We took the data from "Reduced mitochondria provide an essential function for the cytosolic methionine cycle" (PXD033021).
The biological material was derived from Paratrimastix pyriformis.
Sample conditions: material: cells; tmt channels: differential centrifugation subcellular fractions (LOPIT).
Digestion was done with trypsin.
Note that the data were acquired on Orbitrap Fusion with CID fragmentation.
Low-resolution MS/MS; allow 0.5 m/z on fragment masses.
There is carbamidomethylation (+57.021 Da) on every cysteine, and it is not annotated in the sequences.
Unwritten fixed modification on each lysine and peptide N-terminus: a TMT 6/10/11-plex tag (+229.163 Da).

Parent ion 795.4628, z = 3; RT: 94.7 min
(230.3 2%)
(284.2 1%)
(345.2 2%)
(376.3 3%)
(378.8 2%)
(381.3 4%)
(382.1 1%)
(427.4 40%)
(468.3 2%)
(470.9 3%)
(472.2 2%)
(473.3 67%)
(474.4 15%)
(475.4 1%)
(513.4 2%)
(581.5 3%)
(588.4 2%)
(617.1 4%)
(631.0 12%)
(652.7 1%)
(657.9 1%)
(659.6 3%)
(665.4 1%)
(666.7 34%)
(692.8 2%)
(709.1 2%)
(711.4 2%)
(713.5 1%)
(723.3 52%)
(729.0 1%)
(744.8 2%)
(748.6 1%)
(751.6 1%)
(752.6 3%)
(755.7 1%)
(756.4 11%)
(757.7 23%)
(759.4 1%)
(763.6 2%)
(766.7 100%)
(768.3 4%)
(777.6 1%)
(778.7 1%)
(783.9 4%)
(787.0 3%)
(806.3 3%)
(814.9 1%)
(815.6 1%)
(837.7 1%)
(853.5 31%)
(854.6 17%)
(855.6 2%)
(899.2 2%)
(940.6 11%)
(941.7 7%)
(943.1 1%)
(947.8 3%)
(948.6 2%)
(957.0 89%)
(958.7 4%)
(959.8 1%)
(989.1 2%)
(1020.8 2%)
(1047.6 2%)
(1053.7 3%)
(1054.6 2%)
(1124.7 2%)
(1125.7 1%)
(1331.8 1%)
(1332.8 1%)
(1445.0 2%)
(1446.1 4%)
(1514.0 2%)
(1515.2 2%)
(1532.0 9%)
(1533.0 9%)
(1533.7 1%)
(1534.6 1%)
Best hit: DRPLPAGPQVALSPPADPK (0.99)
Elemental formula: C102[13C]8H180N26[15N]2O30; Precursor error: +1.5 ppm; Share of listed intensity explained: 85%; Backbone bonds with an ion: 10 of 18; Protein match: Ribosome biogenesis protein NSA2 (PAPYR_5619, A0ABQ8UME6); Location: 2270-2288; Protein's organism: Paratrimastix pyriformis; Observed mass: 2383.367 Da; Order not fixed by the main ion series: D1-L4, P5-Q9, P15-A16
Peaks accounted for:
  376.3 y1
  378.8 y5++
  427.4 y6++
  470.9 y7++
  473.3 y2
  474.4 y2 M+1
  581.5 b9++
  588.4 y3
  631.0 b10++
  666.7 b11++
  711.4 b4
  723.3 b12++
  756.4 y5
  757.7 b13-H2O++
  766.7 b13++
  853.5 y6
  854.6 y6 M+1
  940.6 y7
  941.7 y7 M+1
  957.0 b17++
  1053.7 y8
  1054.6 y8 M+1
  1124.7 y9
  1125.7 y9 M+1
  1445.0 b12
  1532.0 b13
  1533.0 b13 M+1